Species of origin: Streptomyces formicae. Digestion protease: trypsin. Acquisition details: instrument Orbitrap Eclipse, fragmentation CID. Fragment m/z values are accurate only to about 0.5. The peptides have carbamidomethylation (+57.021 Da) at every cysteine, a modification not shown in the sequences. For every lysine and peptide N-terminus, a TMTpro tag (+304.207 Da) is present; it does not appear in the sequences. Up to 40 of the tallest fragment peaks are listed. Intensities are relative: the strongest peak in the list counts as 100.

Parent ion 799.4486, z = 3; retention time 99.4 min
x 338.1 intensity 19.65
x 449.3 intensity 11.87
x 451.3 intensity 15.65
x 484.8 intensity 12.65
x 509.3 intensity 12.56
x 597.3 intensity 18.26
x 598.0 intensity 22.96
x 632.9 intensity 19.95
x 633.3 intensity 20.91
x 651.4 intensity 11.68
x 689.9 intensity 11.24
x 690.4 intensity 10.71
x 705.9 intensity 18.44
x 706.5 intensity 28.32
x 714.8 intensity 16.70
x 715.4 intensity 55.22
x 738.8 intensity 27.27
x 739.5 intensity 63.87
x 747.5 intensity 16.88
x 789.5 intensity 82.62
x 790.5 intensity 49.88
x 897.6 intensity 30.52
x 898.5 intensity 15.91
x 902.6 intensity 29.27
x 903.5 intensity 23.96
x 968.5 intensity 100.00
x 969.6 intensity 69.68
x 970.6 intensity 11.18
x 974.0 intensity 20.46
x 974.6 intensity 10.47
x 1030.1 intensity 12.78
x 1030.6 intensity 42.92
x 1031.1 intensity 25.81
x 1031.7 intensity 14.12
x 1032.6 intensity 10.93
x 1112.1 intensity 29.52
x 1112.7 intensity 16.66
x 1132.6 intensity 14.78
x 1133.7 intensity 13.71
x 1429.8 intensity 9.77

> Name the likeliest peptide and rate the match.
AQFFVAPGAATELPQLLYR [secure, 99%]

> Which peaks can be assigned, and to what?
338.1 y2, 449.3 b5 2+, 451.3 y3, 484.8 b6 2+, 597.3 b9 2+, 632.9 b10 2+, 651.4 b3, 705.9 y13-H2O 2+, 714.8 y13 2+, 738.8 b12-H2O 2+, 789.5 y6, 790.5 y6 isotope, 897.6 b5, 898.5 b5 isotope, 902.6 y7, 968.5 b6, 969.6 b6 isotope, 1030.1 b17 2+, 1112.1 b18 2+, 1132.6 y9

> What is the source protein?
DNA primase/polymerase bifunctional N-terminal domain-containing protein (KY5_5765c, A0A291QH64), residues 137 to 155.

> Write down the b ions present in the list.
b3, b5, b6, b9, b10, b17 and b18.

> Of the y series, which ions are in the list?
y2, y3, y6, y7, y9 and y13.